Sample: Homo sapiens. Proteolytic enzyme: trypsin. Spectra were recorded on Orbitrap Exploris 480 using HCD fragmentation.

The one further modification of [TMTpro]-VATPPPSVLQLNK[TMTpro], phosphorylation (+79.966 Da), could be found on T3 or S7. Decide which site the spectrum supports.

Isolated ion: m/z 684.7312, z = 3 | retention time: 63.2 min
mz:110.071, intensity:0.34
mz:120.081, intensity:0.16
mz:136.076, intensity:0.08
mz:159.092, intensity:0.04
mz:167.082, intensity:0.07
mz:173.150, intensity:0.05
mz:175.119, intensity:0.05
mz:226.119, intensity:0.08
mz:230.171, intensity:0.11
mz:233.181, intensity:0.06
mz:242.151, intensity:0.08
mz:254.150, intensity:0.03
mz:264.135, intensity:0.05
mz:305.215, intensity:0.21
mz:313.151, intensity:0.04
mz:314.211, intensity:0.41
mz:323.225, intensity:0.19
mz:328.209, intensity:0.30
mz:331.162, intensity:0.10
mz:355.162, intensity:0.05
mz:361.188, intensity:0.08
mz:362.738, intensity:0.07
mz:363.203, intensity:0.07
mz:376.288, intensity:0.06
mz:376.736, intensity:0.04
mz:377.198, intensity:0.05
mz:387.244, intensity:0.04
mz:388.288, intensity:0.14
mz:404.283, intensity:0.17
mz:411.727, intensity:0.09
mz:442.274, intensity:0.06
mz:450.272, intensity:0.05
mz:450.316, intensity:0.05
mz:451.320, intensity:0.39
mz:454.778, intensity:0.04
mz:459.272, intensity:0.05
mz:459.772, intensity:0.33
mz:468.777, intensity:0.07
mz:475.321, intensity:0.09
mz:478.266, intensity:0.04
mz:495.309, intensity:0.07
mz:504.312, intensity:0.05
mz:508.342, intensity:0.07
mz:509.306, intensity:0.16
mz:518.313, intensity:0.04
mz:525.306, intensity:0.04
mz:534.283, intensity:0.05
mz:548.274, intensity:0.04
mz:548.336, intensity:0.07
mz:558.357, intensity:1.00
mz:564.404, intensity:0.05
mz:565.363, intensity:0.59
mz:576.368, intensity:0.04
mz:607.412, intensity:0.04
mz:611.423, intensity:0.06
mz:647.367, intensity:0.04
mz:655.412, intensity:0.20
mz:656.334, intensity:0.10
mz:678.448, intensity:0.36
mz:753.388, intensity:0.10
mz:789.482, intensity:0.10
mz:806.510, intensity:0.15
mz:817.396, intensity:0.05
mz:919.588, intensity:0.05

The site of modification is T3; the peptide is [TMTpro]-VAT[Phospho]PPPSVLQLNK[TMTpro]. What is seen for b3 at 656.334 and b4 at 753.388 fits T3 and does not fit S7.

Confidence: very strong
Fragment annotation:
242.151  int(LQ)
305.215  cleaved tag
376.288  a1
404.283  b1
451.320  y1
475.321  b2
478.266  int(PPPSV)
525.306  int(PSVLQ)
548.336  y2-NH3
558.357  b3-H3PO4
565.363  y2
655.412  b4-H3PO4
656.334  b3
678.448  y3
753.388  b4
789.482  y4-NH3
806.510  y4
919.588  y5